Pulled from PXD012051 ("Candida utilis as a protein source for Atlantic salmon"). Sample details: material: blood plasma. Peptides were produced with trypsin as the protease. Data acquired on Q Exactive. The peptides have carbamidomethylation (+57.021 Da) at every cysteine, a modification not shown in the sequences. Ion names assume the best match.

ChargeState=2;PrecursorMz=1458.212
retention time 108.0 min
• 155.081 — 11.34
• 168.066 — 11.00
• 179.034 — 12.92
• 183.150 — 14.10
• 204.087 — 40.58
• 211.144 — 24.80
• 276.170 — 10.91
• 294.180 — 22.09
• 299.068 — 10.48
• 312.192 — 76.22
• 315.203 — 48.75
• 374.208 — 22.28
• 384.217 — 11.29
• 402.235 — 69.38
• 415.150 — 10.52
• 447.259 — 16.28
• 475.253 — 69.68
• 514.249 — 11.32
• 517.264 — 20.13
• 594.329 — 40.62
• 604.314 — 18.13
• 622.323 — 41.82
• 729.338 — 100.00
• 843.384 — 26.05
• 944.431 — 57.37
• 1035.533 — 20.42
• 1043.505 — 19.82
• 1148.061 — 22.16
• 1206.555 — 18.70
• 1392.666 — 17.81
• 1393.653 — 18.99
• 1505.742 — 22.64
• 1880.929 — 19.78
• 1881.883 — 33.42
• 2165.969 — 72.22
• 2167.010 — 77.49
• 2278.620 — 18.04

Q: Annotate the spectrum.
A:
315.20 → y(3)
402.24 → y(4)
517.26 → y(5)
729.34 → y(7)
843.38 → y(8)
944.43 → y(9)
1043.51 → y(10)
1206.56 → y(11)
1392.67 → y(13)
1505.74 → y(14)
312.19 → b(3)
475.25 → b(4)
622.32 → b(5)
1035.53 → b(9)
384.22 → y(4)-H2O
294.18 → b(3)-H2O
604.31 → b(5)-H2O
1393.65 → b(12)-NH3
447.26 → a(4)
594.33 → a(5)
155.08 → internal-PG
183.15 → internal-PL-CO
211.14 → internal-PL
276.17 → internal-FK
374.21 → internal-PLY

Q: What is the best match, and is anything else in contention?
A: TPLYFKPGMPYDISVYVTNPDDSPAK (confidence 99%)

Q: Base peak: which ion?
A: What appears at m/z 729.338 is y(7), namely the last 7 residues (PDDSPAK), charge 1+.

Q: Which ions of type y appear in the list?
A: y3, y4, y5, y7, y8, y9, y10, y11, y13 and y14.